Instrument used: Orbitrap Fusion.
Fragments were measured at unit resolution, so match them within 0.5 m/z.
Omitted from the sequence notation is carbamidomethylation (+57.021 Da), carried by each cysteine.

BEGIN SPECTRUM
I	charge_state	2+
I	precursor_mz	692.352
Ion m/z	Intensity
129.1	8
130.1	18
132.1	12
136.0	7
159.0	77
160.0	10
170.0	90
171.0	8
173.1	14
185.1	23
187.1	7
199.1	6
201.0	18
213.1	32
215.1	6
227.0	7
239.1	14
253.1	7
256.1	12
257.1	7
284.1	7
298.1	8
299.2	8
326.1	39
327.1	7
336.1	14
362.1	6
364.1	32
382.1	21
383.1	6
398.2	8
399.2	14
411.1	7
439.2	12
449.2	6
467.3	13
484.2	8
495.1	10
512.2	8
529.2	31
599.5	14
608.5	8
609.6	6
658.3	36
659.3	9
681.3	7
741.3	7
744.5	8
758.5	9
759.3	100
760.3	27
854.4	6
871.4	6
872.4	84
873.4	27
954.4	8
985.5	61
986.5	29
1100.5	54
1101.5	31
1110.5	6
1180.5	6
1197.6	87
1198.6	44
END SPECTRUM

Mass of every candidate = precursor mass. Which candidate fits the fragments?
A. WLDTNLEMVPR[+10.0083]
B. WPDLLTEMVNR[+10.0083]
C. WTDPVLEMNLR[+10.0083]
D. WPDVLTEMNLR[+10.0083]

B fits best. The number of matched b and y ions is 5 for A, 14 for B, 4 for C and 8 for D.

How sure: 99%
Explained peaks: y(1) = 185.1, y(2) = 299.2, y(3) = 398.2, y(4) = 529.2, y(5) = 658.3, y(6) = 759.3, y(7) = 872.4, y(8) = 985.5, y(9) = 1100.5, y(10) = 1197.6, y(10) 2+ = 599.5, b(2) = 284.1, b(3) = 399.2, b(8) = 986.5, y(6)-H2O = 741.3, y(7)-H2O = 854.4, y(10)-NH3 = 1180.5, b(3)-NH3 = 382.1, b(4)-NH3 = 495.1, a(2) = 256.1, a(4) = 484.2, b(3)-NH3 isotope = 383.1, y(5) isotope = 659.3, y(6) isotope = 760.3, y(7) isotope = 873.4, y(9) isotope = 1101.5, y(10) isotope = 1198.6